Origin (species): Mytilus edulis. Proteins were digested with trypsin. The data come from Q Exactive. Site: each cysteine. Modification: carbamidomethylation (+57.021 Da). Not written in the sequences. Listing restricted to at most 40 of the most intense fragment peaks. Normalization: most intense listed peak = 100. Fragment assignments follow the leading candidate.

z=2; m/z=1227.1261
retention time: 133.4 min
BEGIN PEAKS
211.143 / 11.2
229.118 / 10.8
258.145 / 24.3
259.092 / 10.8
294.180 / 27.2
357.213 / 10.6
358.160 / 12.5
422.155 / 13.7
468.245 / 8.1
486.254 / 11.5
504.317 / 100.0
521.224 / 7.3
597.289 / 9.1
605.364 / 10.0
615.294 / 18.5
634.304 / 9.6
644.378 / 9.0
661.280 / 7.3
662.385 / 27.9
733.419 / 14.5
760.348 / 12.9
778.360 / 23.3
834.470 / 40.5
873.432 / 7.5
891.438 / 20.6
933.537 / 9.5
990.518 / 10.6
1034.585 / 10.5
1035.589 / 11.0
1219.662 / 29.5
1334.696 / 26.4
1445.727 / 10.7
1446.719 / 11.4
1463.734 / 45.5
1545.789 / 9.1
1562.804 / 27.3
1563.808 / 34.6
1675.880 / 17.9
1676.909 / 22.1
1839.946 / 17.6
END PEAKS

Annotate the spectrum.
y2 = 294.180, y4 = 504.317, y5 = 605.364, y6 = 662.385, y7 = 733.419, y8 = 834.470, y9 = 933.537, y10 = 1034.585, y12 = 1219.662, y13 = 1334.696, y14 = 1463.734, y15 = 1562.804, y16 = 1675.880, b3 = 258.145, b4 = 357.213, b5 = 486.254, b6 = 615.294, b7 = 778.360, b8 = 891.438, b9 = 990.518, y6-H2O = 644.378, y14-H2O = 1445.727, y14-NH3 = 1446.719, y15-NH3 = 1545.789, b5-H2O = 468.245, b6-H2O = 597.289, b7-H2O = 760.348, b8-H2O = 873.432, int PL = 211.143, int VE = 229.118, int EE = 259.092, int VEE = 358.160, int EEY = 422.155, int VEEY = 521.224, y10+i = 1035.589, y15+i = 1563.808

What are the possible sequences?
SGIVEEYLVEDGQTVTAGTPLFK
Posterior probability: 0.99

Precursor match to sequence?
The calculated m/z equals 1227.1259; accordingly, the error equals +0.1 ppm.